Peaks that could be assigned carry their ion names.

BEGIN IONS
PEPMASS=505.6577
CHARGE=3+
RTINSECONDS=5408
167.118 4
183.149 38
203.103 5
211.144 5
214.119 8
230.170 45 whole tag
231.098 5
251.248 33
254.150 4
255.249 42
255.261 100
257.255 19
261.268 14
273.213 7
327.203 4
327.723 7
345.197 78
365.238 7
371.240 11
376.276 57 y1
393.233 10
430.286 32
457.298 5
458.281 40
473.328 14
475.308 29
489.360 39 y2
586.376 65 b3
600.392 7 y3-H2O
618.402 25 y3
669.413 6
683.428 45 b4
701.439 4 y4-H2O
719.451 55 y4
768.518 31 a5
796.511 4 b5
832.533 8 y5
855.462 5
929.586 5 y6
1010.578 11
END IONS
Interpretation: DIK[+229.1629]PITEIK[+229.1629]
Match confidence: 0.99
Modifications: a TMT 6/10/11-plex tag on K3 and a TMT 6/10/11-plex tag on K9
Formula: C64[13C]8H125N13[15N]2O19
Precursor mass error: +1.8 ppm
Intensity explained: 42%
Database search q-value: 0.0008
Protein match: Fatty acid-binding protein, liver-type (A0A3Q2GN34)
Location: 34-42

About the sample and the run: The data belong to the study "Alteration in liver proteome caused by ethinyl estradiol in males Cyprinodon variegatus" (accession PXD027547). Species sampled: Cyprinodon variegatus. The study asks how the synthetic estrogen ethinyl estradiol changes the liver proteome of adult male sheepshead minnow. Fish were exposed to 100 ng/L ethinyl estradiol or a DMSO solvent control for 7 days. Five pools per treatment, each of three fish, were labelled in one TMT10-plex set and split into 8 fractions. Sample details: run type: fraction series; material: liver; sex: male; TMT mix: 5 ethinyl estradiol 100 ng/L pools and 5 solvent control (DMSO) pools; time: 7 days exposure. Peptides were produced with trypsin as the protease. Measurements were performed with LTQ Orbitrap Elite as the instrument.